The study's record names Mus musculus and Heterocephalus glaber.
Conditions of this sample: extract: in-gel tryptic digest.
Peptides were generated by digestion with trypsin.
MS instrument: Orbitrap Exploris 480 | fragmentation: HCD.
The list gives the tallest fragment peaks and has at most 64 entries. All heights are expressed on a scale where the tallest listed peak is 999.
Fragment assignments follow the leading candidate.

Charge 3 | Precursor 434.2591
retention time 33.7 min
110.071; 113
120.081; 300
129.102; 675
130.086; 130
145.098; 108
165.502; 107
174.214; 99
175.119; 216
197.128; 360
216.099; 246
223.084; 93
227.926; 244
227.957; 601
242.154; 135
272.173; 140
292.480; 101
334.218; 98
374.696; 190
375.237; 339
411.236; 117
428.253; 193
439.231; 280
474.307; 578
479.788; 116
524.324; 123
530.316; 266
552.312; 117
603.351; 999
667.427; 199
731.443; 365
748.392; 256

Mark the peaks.
175.119 (y1 +R); 375.237 (y3 +SL); 474.307 (y4 +V); 603.351 (y5 +E); 731.443 (y6 +K); 479.788 (y8++ +NL); 530.316 (y9++ +T); 242.154 (b2 +QL); 439.231 (b4-H2O); 552.312 (b5-H2O); 428.253 (parent-H2O+++); 216.099 (int(TN))

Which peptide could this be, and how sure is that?
QLTNLKEVSLR
How sure: 99%

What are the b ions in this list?
b2.

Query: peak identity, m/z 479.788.
The peak at m/z 479.788 is assigned to y8++, which represents the last 8 residues (NLKEVSLR), charge 2+.

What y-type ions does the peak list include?
y1, y3, y4, y5, y6, y8 and y9.